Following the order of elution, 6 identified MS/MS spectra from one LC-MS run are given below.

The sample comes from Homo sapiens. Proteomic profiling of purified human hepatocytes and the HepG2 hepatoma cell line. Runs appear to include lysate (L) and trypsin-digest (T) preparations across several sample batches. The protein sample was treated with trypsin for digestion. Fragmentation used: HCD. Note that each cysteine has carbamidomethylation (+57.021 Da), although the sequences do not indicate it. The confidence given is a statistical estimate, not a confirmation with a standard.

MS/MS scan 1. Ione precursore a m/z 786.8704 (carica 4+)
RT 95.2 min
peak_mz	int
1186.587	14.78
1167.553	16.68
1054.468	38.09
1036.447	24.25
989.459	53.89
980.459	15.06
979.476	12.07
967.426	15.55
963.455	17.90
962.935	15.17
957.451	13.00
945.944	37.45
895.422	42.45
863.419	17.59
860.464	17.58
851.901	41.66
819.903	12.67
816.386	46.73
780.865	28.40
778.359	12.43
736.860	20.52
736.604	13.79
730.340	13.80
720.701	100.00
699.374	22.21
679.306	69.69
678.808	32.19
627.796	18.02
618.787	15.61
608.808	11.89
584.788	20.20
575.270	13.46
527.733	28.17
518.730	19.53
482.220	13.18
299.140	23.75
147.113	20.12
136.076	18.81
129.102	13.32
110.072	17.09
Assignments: 110.07: immonium H, 129.10: y1-H2O, 147.11: y1, 482.22: b4, 518.73: b10-H2O++, 527.73: b10++, 575.27: b11-H2O++, 618.79: b12-H2O++, 627.80: b12++, 730.34: y13++, 780.87: y14++, 816.39: y15++, 819.90: y16-CH4SO++, 851.90: y16++, 863.42: y17-CH4SO++, 895.42: y17++, 945.94: y18++, 967.43: b9, 979.48: y9, 980.46: y19-H2O++, 989.46: y19++, 1036.45: b10-H2O, 1054.47: b10, 1167.55: b11
Best candidate: ALCHPSSVDSLSTSAATEDHVSM[Oxidation]GGWAARK
Probability correct: 90%
Theoretical neutral mass: 3143.4400 Da; Source protein: Histidine ammonia-lyase (HAL, P42357); Neutral mass: 3143.452 Da; Stretches of unproven order: A1-H4, P5-D9, E18-V21, S22-R29

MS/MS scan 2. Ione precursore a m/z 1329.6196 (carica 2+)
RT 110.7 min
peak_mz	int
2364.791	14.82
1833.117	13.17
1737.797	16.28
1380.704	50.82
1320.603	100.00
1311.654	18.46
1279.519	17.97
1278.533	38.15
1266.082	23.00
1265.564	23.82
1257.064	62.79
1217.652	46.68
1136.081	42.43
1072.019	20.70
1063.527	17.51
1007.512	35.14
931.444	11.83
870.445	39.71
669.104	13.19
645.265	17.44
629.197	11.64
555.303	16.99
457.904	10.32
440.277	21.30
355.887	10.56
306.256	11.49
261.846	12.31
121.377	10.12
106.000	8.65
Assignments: 440.28: y3, 555.30: y4, 645.27: b6, 870.45: y7, 1007.51: y8, 1063.53: y17-NH3++, 1072.02: y17++, 1217.65: y10, 1278.53: b11, 1320.60: precursor-H2O++, 1380.70: y11, 1737.80: y14
Best candidate: PTMADELYNQDYPIHSVEDRHK
Probability correct: 90%
Theoretical neutral mass: 2657.2180 Da; Source protein: Glycine amidinotransferase, mitochondrial (GATM, P50440); Neutral mass: 2657.225 Da; Stretches of unproven order: P1-D5, L7-Y8, N9-D11, P13-I14, S16-E18, R20-K22

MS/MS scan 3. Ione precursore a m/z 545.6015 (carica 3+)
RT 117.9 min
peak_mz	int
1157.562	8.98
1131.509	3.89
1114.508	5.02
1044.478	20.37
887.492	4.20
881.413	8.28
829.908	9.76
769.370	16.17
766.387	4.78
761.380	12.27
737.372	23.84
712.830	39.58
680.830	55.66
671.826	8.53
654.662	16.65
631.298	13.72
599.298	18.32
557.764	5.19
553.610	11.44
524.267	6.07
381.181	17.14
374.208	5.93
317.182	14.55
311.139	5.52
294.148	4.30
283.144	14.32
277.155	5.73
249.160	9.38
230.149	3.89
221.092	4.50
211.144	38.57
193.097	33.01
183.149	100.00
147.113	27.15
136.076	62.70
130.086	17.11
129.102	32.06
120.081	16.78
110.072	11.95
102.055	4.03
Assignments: 120.08: immonium F, 129.10: y1-H2O, 130.09: y1-NH3, 136.08: immonium Y, 147.11: y1, 183.15: a2, 211.14: b2, 230.15: y2-CH4SO, 249.16: int(LY-CO), 277.16: int(LY), 283.14: int(YF-CO), 294.15: y2, 311.14: int(YF), 317.18: y3-CH4SO, 374.21: b3, 381.18: y3, 524.27: precursor-CH4SO+++, 557.76: y9++, 599.30: y10-CH4SO++, 631.30: y10++, 680.83: y11-CH4SO++, 712.83: y11++, 737.37: y12-CH4SO++, 769.37: y12++
Best candidate: PLYFADRLYDSM[Oxidation]K
Probability correct: 99%
Theoretical neutral mass: 1633.7810 Da; Source protein: Annexin A2 (ANXA2, P07355); Neutral mass: 1633.783 Da; Stretches of unproven order: A5-D10

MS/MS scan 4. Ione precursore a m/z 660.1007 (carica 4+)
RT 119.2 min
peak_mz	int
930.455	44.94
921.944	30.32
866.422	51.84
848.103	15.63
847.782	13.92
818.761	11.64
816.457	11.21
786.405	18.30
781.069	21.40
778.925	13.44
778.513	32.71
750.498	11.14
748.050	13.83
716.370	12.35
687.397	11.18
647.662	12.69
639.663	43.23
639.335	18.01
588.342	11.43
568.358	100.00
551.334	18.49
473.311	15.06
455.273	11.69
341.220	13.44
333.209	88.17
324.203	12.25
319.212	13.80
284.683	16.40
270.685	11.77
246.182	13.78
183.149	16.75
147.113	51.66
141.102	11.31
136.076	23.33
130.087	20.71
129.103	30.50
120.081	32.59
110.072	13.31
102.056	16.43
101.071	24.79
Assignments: 101.07: a1, 102.06: immonium E, 129.10: y1-H2O, 130.09: y1-NH3, 147.11: y1, 246.18: y2, 284.68: b5++, 324.20: b6-H2O++, 333.21: b6++, 455.27: b4, 473.31: y4, 551.33: b5-NH3, 568.36: b5, 588.34: y5, 687.40: y6, 786.41: y13++, 816.46: y7, 866.42: y14++, 921.94: y15-NH3++, 930.46: y15++
Best candidate: QARVIPIQCNIRNEEEVN[Deamidated]NLVK
Probability correct: 90%
Alternative assignments: QARVIPIQCNIRNEEEVNN[Deamidated]LVK (confidence 10%)
These differ only in where the modification sits.
Theoretical neutral mass: 2636.3704 Da; Source protein: Peroxisomal trans-2-enoyl-CoA reductase (PECR, Q9BY49); Neutral mass: 2636.374 Da; Stretches of unproven order: Q1-V4, N10-E15, N19-L20

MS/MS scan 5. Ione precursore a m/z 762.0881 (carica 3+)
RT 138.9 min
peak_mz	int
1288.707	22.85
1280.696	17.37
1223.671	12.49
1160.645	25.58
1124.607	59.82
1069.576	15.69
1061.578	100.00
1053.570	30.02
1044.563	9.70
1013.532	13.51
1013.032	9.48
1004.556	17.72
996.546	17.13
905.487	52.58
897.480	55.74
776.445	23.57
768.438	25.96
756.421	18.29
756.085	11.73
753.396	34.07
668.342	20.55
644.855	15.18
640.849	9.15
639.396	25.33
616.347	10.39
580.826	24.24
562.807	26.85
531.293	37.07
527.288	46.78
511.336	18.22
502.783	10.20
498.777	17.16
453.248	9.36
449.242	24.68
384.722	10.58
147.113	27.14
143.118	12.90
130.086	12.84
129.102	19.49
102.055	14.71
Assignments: 102.06: immonium E, 129.10: y1-H2O, 130.09: y1-NH3, 147.11: y1, 384.72: b6++, 449.24: b7++, 453.25: y7++, 498.78: b8++, 502.78: y8++, 511.34: b4, 527.29: b9++, 531.29: y9++, 562.81: b10++, 580.83: y10++, 616.35: y11++, 639.40: b5, 640.85: b12++, 644.86: y12++, 756.09: precursor-H2O+++, 756.42: precursor-H2O+++ iso1, 768.44: b6, 776.45: y6, 897.48: b7, 905.49: y7, 996.55: b8, 1004.56: y8, 1013.03: b18++, 1013.53: b18++ iso1, 1053.57: b9, 1061.58: y9, 1069.58: b19++, 1124.61: b10, 1160.65: y10, 1223.67: b11, 1280.70: b12, 1288.71: y12
Best candidate: RQLLQEEVGAVGVETMRQLK
Probability correct: 99%
Theoretical neutral mass: 2283.2369 Da; Source protein: Probable D-lactate dehydrogenase, mitochondrial (LDHD, Q86WU2); Neutral mass: 2283.242 Da; Stretches of unproven order: R1-L4, T15-Q18

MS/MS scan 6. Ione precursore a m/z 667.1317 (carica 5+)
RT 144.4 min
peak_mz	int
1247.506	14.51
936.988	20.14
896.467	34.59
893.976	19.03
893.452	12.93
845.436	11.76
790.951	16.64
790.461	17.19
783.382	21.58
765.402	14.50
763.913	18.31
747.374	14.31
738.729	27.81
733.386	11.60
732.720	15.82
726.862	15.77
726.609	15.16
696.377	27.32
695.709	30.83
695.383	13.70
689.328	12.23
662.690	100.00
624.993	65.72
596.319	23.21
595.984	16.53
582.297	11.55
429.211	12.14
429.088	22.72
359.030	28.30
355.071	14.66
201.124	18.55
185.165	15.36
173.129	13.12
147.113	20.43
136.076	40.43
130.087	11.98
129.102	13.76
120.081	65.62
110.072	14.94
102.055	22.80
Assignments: 102.06: immonium E, 110.07: immonium H, 120.08: immonium F, 129.10: a2, 130.09: y1-NH3, 147.11: y1, 173.13: int(LS-CO), 201.12: int(LS), 429.21: b5, 595.98: y18+++, 596.32: y18+++ iso1, 624.99: y19+++, 662.69: y20+++, 695.38: y14++, 695.71: y21+++, 738.73: y22+++, 763.91: y15++, 936.99: y19++
Best candidate: VGGTNPN[Deamidated]GGSFEEVLSSTAHASAQSLAGGSRRTK
Probability correct: 85%
Alternative assignments: VGGTN[Deamidated]PNGGSFEEVLSSTAHASAQSLAGGSRRTK (confidence 5%)
These differ only in where the modification sits.
Theoretical neutral mass: 3330.6189 Da; Source protein: Tumor protein D53 (TPD52L1, Q16890); Neutral mass: 3330.622 Da; Stretches of unproven order: V1-N5, P6-E12, S17-A19, A21-T33